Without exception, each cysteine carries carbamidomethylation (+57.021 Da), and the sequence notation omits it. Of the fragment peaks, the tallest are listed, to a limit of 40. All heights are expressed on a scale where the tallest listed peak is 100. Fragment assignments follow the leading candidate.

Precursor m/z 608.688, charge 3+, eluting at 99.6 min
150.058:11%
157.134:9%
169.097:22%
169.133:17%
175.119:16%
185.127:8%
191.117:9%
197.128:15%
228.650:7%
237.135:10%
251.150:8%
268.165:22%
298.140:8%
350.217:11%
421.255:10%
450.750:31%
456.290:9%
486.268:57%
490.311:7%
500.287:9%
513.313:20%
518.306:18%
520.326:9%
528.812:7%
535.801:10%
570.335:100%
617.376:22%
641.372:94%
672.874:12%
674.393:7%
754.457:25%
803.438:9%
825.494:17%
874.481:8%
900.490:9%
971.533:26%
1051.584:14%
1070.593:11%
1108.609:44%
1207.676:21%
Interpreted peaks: 175.119 -> y1 +R, 456.290 -> y4 +PLA, 228.650 -> y4(2+), 513.313 -> y5 +G, 570.335 -> y6 +G, 641.372 -> y7 +A, 754.457 -> y8 +L, 825.494 -> y9 +A, 1051.584 -> y11 +PE, 1108.609 -> y12 +G, 1207.676 -> y13 +V, 672.874 -> y14(2+) +H, 197.128 -> b2 +VP, 268.165 -> b3 +A, 617.376 -> b6 +VIH, 500.287 -> b10(2+), 1070.593 -> b11 +A, 535.801 -> b11(2+), 169.133 -> a2, 157.134 -> int(AL-CO), 169.097 -> int(PA), 185.127 -> int(AL), 237.135 -> int(HV), 251.150 -> int(IH), 298.140 -> int(PEA), 350.217 -> int(VIH), 421.255 -> int(AVIH), 518.306 -> int(PAVIH)
Best match: VPAVIHVGPEALAGGPLAR, confident
Elemental formula: C83H138N24O22
Monoisotopic mass: 1823.0418 Da
Matched intensity: 76%
Bonds covered: 13 of 18
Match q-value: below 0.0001

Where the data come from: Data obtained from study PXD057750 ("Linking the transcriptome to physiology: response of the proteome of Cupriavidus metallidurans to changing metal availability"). Species of origin: Cupriavidus metallidurans CH34. Sample details: medium: Tris-buffered mineral salt medium with sodium gluconate. The peptides result from digestion with trypsin. Instrument: Orbitrap Exploris 480; fragmentation: HCD.